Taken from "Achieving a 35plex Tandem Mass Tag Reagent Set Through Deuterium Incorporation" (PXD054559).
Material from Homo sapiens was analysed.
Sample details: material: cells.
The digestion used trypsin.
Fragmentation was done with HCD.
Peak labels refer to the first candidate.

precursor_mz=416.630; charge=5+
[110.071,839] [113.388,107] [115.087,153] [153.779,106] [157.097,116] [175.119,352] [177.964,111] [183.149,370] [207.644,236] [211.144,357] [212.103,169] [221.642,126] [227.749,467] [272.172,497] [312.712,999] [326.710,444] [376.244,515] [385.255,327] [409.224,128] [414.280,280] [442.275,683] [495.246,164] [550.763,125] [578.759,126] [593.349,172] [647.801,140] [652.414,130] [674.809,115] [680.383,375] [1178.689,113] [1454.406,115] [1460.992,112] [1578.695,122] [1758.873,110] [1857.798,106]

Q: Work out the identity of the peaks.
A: 110.071 is imm(H) | 442.275 is b1 | 376.244 is b4++ | 272.172 is y2 | 326.710 is b3++ | 680.383 is y6 | 183.149 is int. PL-CO | 211.144 is int. PL | 175.119 is y1 | 385.255 is y3 | 414.280 is a1 | 593.349 is y5 | 212.103 is int. PN | 495.246 is y9++ | 652.414 is b3 | 409.224 is y7++ | 221.642 is b1++ | 550.763 is y10-NH3++

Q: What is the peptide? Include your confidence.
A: (tmtpro)-HPLVPNQGDHSAHLPR (99%)

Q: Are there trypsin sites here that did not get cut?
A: Zero.

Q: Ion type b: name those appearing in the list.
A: b1, b3 and b4.

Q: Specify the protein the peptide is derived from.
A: Angiomotin (AMOT, Q4VCS5), residues 336 to 351.